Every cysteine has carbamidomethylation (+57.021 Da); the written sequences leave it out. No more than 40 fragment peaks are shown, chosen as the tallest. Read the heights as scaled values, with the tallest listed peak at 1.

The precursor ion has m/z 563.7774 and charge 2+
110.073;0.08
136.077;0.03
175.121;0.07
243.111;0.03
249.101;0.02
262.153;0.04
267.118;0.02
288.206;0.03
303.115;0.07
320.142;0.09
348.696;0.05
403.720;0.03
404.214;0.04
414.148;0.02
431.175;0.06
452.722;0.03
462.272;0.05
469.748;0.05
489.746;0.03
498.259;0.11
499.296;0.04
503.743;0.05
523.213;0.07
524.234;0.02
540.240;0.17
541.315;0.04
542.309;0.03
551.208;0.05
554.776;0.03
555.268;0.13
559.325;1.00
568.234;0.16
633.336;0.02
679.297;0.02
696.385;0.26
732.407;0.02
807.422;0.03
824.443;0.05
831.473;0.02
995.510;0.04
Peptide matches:
1. MGNQHPSISR	0.99
Mods: none | Precursor mass error: +4.7 ppm | Taxon: Homo sapiens | Observed mass: 1125.540 Da
Ions assigned:
- y1+, 175.121
- y2+, 262.153
- y4+, 462.272
- y5+, 559.325
- y6+, 696.385
- y6++, 348.696
- y7+, 824.443
- y8++, 469.748
- y9+, 995.510
- y9++, 498.259
- b3+, 303.115
- b4+, 431.175
- b5+, 568.234
- y5-H2O+, 541.315
- y7-NH3+, 807.422
- y7-H2O++, 403.720
- y7-NH3++, 404.214
- y9-NH3++, 489.746
- b4-NH3+, 414.148
- b5-NH3+, 551.208
- a5+, 540.240
- precursor-H2O++, 554.776
- precursor-NH3++, 555.268
- int. NQ, 243.111
- imm(H), 110.073

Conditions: The material is from Homo sapiens. The peptide ions were fragmented by HCD.